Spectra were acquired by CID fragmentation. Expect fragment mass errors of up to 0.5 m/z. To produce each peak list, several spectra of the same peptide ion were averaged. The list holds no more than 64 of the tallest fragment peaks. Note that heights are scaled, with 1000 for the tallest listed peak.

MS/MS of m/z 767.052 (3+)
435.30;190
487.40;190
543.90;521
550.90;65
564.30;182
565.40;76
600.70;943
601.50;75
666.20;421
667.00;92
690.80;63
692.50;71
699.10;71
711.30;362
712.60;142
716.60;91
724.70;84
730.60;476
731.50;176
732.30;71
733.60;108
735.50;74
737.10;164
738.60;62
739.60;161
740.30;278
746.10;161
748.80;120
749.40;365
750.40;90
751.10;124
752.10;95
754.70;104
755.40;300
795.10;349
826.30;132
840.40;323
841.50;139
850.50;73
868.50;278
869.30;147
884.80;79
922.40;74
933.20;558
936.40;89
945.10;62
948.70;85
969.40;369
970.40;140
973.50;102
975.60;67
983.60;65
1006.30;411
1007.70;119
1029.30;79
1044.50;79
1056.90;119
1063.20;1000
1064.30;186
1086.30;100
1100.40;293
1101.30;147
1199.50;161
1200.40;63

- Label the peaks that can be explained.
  {"y3 +FLR": 435.30, "y4 +E": 564.30, "y5 +F": 711.30, "y6 +E": 840.40, "y7 +E": 969.40, "y8 +M": 1100.40, "y8^2": 550.90, "y15^2": 975.60, "b8": 973.50, "b9^2 +L": 543.90, "b10 +L": 1199.50, "b10^2": 600.70, "b11^2 +M": 666.20, "b12^2 +E": 730.60, "b13^2 +E": 795.10, "b14^2 +F": 868.50, "b15^2 +E": 933.20, "b16^2 +F": 1006.30, "b17^2 +L": 1063.20, "b7-18": 826.30, "b8^2 or b12^3": 487.40, "y4 isotope": 565.40, "y6 isotope": 841.50, "y7 isotope": 970.40, "y8 isotope": 1101.30, "b10 isotope": 1200.40}

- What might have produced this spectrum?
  {"VLHEEHVELLMEEFEFLR": "99%"}

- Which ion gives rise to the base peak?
  The ion b17^2 accounts for m/z 1063.20: the first 17 residues (VLHEEHVELLMEEFEFL), charge 2+.

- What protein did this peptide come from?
  Biliverdin reductase A (Blvra, P46844), residues 119 to 136.

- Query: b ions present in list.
  b8, b9, b10, b11, b12, b13, b14, b15, b16 and b17.